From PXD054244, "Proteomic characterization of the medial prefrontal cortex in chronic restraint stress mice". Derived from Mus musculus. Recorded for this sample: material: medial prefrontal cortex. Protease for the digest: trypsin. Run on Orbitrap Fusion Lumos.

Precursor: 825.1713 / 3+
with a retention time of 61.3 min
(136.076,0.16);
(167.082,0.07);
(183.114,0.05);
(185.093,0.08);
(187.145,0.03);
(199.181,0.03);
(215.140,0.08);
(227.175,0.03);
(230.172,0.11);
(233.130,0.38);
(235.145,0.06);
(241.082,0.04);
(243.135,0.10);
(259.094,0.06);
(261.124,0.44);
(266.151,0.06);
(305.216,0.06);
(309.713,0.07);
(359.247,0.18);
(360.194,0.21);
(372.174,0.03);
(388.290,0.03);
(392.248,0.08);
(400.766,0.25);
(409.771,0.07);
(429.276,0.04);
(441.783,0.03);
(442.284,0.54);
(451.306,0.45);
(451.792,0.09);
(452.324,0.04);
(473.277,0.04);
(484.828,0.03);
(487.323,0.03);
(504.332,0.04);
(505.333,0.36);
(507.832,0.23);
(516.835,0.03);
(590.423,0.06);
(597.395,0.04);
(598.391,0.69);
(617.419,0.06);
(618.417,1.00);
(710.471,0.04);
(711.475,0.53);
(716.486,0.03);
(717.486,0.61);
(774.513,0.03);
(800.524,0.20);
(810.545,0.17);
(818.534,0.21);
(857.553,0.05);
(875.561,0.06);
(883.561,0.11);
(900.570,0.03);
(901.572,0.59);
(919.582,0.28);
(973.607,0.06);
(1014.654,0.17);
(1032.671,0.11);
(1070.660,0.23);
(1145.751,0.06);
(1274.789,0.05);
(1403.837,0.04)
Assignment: [TMTpro]-SLIVTTILEEPYVLFK[TMTpro] (prob. 0.99)
PTMs: a TMTpro tag on the N-terminus and a TMTpro tag on K16 | Molecular formula: C106[13C]14H195N19[15N]4O31 | Monoisotopic mass: 2472.4740 Da | Precursor mass error: +7.3 ppm | Matched intensity: 71% | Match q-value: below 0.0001 | Protein match: Glutamate receptor ionotropic, kainate 2 (Grik2, P39087) | Species: Mus musculus
Annotated peaks: y2+ = 598.39, y3+ = 711.48, y4+ = 810.55, y5+ = 973.61, y6+ = 1070.66, b1+ = 392.25, b2+ = 505.33, b3+ = 618.42, b4+ = 717.49, b5+ = 818.53, b6+ = 919.58, b7+ = 1032.67, b8+ = 1145.75, b9+ = 1274.79, b10+ = 1403.84, b2-H2O+ = 487.32, b5-H2O+ = 800.52, b6-H2O+ = 901.57, b7-H2O+ = 1014.65, a3+ = 590.42, TI-CO internal = 187.15, LI-CO internal = 199.18, TI internal = 215.14, LI internal = 227.18, PY-CO internal = 233.13, EE-H2O internal = 241.08, LE internal = 243.14, EE internal = 259.09, PY internal = 261.12, PYV internal = 360.19, TTIL internal = 429.28, PYVL internal = 473.28, imm(Y) = 136.08, cleaved tag = 305.22